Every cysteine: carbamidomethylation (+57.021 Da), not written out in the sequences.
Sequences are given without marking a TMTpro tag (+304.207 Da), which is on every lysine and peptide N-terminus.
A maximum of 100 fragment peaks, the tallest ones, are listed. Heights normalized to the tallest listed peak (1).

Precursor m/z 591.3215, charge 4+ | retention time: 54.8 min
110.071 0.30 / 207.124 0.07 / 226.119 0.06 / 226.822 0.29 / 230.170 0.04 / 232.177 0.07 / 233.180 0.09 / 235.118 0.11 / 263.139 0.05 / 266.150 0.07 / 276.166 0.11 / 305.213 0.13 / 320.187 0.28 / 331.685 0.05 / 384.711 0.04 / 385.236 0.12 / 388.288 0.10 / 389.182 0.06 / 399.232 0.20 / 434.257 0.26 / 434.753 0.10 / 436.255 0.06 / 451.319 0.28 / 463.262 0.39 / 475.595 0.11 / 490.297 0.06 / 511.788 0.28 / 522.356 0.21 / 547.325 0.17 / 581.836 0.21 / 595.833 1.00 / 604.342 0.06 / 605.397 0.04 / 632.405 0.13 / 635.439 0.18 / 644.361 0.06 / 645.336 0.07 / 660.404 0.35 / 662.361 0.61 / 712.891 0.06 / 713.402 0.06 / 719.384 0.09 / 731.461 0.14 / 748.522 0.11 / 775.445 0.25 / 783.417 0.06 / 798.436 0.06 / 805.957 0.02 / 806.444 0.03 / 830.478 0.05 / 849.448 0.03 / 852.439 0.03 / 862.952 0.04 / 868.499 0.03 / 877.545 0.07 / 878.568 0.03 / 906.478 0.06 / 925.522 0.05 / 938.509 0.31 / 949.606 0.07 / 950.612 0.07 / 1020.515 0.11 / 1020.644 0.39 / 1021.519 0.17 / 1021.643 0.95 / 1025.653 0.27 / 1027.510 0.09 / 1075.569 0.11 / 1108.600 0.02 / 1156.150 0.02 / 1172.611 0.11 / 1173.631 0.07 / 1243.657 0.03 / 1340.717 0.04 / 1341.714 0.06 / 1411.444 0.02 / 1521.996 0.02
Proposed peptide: GQGLHAGPPAPHYLPQYVR (99%)
PTMs: only the fixed ones
Calculated monoisotopic mass: 2361.2667 Da
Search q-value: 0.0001
Protein match: Uncharacterized protein (Bd3740, Q6MH23)
Fragment annotation: immonium H 110.07; int(PH-CO) 207.12; int(PQ) 226.12; int(PH) 235.12; int(YV) 263.14; int(PPA) 266.15; intact tag 305.21; y5++ 331.69; int(PQY) 389.18; b5++ 399.23; b6++ 434.75; b7++ 463.26; b12+++ 475.60; b2 490.30; b8++ 511.79; b3 547.33; b10++ 595.83; a4 632.41; b11++ 644.36; y5-NH3 645.34; b4 660.40; y5 662.36; b12++ 712.89; y12++ 719.38; y6 775.45; y14++ 783.42; b6 868.50; b7 925.52; y7 938.51; y8 1075.57; y9 1172.61; b10-NH3 1173.63; y10 1243.66; y11 1340.72; y11 iso1 1341.71

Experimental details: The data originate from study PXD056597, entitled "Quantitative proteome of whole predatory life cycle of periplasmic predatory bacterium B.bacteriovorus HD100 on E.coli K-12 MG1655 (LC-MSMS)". Species of origin: Bdellovibrio bacteriovorus HD100. The sample: strain: HD100 and K-12 MG1655; material: cell pellet; genotype: wild type; medium: Ca/HEPES buffer. Digested with trypsin. Instrument: Orbitrap Fusion Lumos.